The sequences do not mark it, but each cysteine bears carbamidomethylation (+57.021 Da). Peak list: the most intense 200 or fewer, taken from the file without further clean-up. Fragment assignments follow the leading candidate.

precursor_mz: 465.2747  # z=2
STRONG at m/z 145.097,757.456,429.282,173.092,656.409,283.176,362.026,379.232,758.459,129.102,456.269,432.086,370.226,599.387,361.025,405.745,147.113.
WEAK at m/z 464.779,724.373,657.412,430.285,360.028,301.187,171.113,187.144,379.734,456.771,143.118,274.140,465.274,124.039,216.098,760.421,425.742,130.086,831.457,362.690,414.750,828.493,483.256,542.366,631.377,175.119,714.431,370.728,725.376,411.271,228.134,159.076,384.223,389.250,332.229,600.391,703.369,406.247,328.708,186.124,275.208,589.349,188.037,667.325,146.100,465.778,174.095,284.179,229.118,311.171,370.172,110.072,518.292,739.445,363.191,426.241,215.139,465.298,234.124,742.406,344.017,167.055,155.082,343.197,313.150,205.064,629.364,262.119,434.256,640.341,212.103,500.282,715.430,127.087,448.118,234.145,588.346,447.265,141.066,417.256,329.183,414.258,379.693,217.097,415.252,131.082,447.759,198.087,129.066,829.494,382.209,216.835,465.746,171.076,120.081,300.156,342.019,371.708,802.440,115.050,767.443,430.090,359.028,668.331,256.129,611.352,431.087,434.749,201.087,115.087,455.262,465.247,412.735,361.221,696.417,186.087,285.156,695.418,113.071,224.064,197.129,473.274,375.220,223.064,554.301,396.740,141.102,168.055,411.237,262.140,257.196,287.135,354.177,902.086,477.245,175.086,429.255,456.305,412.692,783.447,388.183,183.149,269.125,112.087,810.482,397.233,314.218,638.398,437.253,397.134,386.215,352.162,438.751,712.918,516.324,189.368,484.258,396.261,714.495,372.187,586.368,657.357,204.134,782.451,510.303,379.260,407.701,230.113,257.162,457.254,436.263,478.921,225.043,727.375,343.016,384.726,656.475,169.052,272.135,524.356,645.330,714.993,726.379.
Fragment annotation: y1 +K 147.113, y2 +K 275.208, y3 +G 332.229, y4 +P 429.282, y5 +L 542.366, y6 +G 599.387, y7 +G 656.409, y7++ 328.708, y8 +T 757.456, y8++ 379.232, y9 +A 828.493, y9++ 414.750, b2 +TA 173.092, b3 +T 274.140, b5 +GG 388.183, y1-H2O 129.102, y1-NH3 130.086, y2-H2O 257.196, y3-H2O 314.218, y4-H2O 411.271, y8-H2O 739.445, y8-H2O++ 370.226, y9-H2O 810.482, y9-H2O++ 405.745, b2-H2O 155.082, b3-H2O 256.129, b4-H2O 313.150, b5-H2O 370.172, b6-H2O 483.256, a2 145.097, prec-H2O++ 456.269, prec++ 465.274, int. GG 115.050, int. TG-CO 131.082, int. TG-H2O 141.066, int. GL-CO 143.118, int. TG 159.076, int. GL 171.113, int. GK 186.124, int. TGG-H2O 198.087, int. ATG-H2O 212.103, int. TGG 216.098, int. GGL 228.134, int. ATG 230.113, int. PGK 283.176, int. ATGG 287.135, int. TGGL 329.183, int. LPGK 396.261, a2 M+1 146.100, b2 M+1 174.095, int. PGK M+1 284.179, y8-H2O++ M+1 370.728, y8++ M+1 379.734, y9-H2O++ M+1 406.247, y9++ M+1 415.252, y4 M+1 430.285, prec-H2O++ M+1 456.771, prec++ M+1 465.778, b6-H2O M+1 484.258, y6 M+1 600.391, y7 M+1 657.412, y8 M+1 758.459, y9 M+1 829.494
Candidate: TATGGLPGKK
Chance of being right: 99%
Formula: C40H72N12O13; Explained intensity: 67%; Backbone bonds with an ion: 9 of 9; From protein: Uncharacterized protein (A0A0F7SFL3); Taxon: Phaffia rhodozyma; Order not fixed by the main ion series: none

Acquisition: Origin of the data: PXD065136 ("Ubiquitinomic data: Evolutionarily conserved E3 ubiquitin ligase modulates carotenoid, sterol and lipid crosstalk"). Species of origin: Phaffia rhodozyma. The sample: strain: CBS 6938; genotype: wild type; material: cells; time: 12 h culture; extract: K-ε-GG ubiquitin remnant peptide enrichment. Enzyme: trypsin. The measurements used Q Exactive HF-X as the mass spectrometer and HCD for fragmentation.